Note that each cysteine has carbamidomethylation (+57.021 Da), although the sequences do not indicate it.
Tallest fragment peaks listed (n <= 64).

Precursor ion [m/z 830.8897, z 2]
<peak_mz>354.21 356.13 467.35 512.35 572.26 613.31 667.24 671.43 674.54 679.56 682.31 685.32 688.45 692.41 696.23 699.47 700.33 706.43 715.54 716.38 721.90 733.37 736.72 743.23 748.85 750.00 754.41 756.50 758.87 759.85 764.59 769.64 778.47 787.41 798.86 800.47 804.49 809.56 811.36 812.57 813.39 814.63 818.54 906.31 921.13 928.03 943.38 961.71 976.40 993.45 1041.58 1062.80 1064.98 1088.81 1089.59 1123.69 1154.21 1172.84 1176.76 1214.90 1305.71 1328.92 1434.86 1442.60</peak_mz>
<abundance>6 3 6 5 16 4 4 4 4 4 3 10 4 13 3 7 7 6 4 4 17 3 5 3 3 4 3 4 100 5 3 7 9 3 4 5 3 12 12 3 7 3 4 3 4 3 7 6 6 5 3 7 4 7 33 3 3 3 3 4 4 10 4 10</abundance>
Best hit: [Carbamyl]-TPEEVTEFLSEHIS
Posterior probability: 90%
Alternative assignments: n/a
Modified residues: carbamylation on the N-terminus
Chemical formula: C72H109N17O28
Calculated mass: 1659.7628 Da
Explained intensity: 50%
Backbone bonds with an ion: 7 of 13
Protein: Thioredoxin-like protein YdbP (ydbP, P96611)
Residues: 93-106
Protein's organism: Bacillus subtilis
Fragment annotation:
  356.13 y3
  572.26 y5
  682.31 b6-H2O
  685.32 y6
  700.33 b6
  721.90 b12(2+)
  758.87 y13(2+)
  778.47 b13(2+)
  811.36 b7-H2O
  943.38 y8-H2O
  976.40 b8
  1089.59 b9
  1305.71 b11
  1442.60 b12

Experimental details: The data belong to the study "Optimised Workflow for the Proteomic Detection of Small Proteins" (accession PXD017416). Biological source: Bacillus subtilis subsp. subtilis str. 168. Conditions of this sample: strain: 168 trp+; material: cells; extract: Lys-C digest; method: LTQ Orbitrap Elite, CID. The spectra were recorded with CID fragmentation. MS2 resolution: low (0.5 m/z tolerance).